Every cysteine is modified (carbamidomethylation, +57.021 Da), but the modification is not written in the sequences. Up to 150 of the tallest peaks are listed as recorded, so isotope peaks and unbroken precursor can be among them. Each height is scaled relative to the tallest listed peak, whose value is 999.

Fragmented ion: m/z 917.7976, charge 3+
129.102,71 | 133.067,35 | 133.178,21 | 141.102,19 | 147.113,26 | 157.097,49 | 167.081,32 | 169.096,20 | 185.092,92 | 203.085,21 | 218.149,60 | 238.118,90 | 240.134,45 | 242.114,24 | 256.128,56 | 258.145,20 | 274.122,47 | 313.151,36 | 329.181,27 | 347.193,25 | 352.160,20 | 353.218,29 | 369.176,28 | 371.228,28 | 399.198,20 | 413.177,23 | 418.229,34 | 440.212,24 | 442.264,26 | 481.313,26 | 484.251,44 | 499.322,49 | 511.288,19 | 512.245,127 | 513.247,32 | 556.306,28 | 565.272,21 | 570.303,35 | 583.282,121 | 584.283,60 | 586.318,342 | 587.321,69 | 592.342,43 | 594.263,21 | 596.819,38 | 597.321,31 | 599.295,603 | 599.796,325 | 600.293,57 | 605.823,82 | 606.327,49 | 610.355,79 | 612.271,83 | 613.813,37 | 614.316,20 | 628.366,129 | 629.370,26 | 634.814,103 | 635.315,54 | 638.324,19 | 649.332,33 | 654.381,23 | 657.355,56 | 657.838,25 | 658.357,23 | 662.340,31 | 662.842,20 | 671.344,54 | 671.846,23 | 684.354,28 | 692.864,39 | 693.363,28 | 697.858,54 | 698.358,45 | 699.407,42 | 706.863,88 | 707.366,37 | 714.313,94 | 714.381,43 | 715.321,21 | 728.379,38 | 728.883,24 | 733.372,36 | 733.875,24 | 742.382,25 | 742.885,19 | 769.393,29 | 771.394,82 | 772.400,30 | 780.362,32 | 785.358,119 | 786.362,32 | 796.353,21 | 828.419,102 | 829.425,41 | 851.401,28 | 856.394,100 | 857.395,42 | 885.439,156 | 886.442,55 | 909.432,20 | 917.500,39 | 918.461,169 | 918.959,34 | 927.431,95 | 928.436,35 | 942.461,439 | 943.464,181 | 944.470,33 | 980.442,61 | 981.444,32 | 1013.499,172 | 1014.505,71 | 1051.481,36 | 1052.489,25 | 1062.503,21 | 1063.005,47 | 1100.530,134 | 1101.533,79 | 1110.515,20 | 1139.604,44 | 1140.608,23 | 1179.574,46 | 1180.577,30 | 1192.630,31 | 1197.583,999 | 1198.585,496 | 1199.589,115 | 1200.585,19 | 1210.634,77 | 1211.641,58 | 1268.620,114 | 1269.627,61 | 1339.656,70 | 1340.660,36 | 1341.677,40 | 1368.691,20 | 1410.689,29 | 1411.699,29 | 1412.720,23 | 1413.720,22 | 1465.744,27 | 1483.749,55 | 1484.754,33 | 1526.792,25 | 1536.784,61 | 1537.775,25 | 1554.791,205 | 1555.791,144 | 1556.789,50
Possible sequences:
#1 EKLASVPSGGGGVAMAAAPSAGGGGGAPAAEAK (99%)
Modifications: none; Chemical formula: C115H191N35O41S; Theoretical neutral mass: 2750.3657 Da; Cleavages seen: 23 of 32; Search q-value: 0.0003; Protein match: (rape) hypothetical protein (DARMORV10_A07P18340.1, A0A816YQJ6); Measured neutral mass: 2750.371 Da
Fragment matches: 147.113 -> y1 | 218.149 -> y2 | 347.193 -> y3 | 418.229 -> y4 | 586.318 -> y6 | 657.355 -> y7 | 329.181 -> y7++ | 714.381 -> y8 | 771.394 -> y9 | 828.419 -> y10 | 885.439 -> y11 | 942.461 -> y12 | 1013.499 -> y13 | 1100.530 -> y14 | 1197.583 -> y15 | 599.295 -> y15++ | 1268.620 -> y16 | 634.814 -> y16++ | 1339.656 -> y17 | 1410.689 -> y18 | 1062.503 -> y27++ | 258.145 -> b2 | 371.228 -> b3 | 442.264 -> b4 | 628.366 -> b6 | 1139.604 -> b13 | 570.303 -> b13++ | 1210.634 -> b14 | 605.823 -> b14++ | 1341.677 -> b15 | 671.344 -> b15++ | 706.863 -> b16++ | 1483.749 -> b17 | 742.382 -> b17++ | 1554.791 -> b18 | 129.102 -> y1-H2O | 1179.574 -> y15-H2O | 240.134 -> b2-H2O | 353.218 -> b3-H2O | 511.288 -> b5-H2O | 610.355 -> b6-H2O | 1192.630 -> b14-H2O | 596.819 -> b14-H2O++ | 662.340 -> b15-H2O++ | 697.858 -> b16-H2O++ | 1465.744 -> b17-H2O | 733.372 -> b17-H2O++ | 1536.784 -> b18-H2O | 769.393 -> b18-NH3++ | 1526.792 -> a18 | 141.102 -> internal-AP-CO | 157.097 -> internal-GV | 167.081 -> internal-PS-H2O | 169.096 -> internal-AP | 185.092 -> internal-PS | 203.085 -> internal-AM | 238.118 -> internal-APS-H2O | 242.114 -> internal-PSG | 256.128 -> internal-APS | 274.122 -> internal-AMA | 313.151 -> internal-PSAG | 369.176 -> internal-PAAE | 413.177 -> internal-PSGGGG | 440.212 -> internal-PAAEA | 587.321 -> y6 iso1 | 597.321 -> b14-H2O++ iso1 | 599.796 -> y15++ iso1 | 600.293 -> y15++ iso2 | 606.327 -> b14++ iso1 | 629.370 -> b6 iso1 | 635.315 -> y16++ iso1 | 658.357 -> y7 iso1 | 662.842 -> b15-H2O++ iso1 | 671.846 -> b15++ iso1 | 698.358 -> b16-H2O++ iso1 | 707.366 -> b16++ iso1 | 733.875 -> b17-H2O++ iso1 | 742.885 -> b17++ iso1 | 772.400 -> y9 iso1 | 829.425 -> y10 iso1 | 886.442 -> y11 iso1 | 943.464 -> y12 iso1 | 944.470 -> y12 iso2 | 1014.505 -> y13 iso1 | 1063.005 -> y27++ iso1 | 1101.533 -> y14 iso1 | 1140.608 -> b13 iso1 | 1180.577 -> y15-H2O iso1 | 1198.585 -> y15 iso1 | 1199.589 -> y15 iso2 | 1200.585 -> y15 iso3 | 1211.641 -> b14 iso1 | 1269.627 -> y16 iso1 | 1340.660 -> y17 iso1 | 1411.699 -> y18 iso1 | 1484.754 -> b17 iso1 | 1537.775 -> b18-H2O iso1 | 1555.791 -> b18 iso1 | 1556.789 -> b18 iso2

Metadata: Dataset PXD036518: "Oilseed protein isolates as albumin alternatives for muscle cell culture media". Conditions of this sample: organism: Brassica napus; material: rapeseed protein isolate; extract: alkaline extraction, acid precipitation, soluble at pH 7.2, ultrafiltration 3 kDa. The proteins underwent trypsin digestion. The measurements used Orbitrap Exploris 480 as the mass spectrometer and HCD for fragmentation.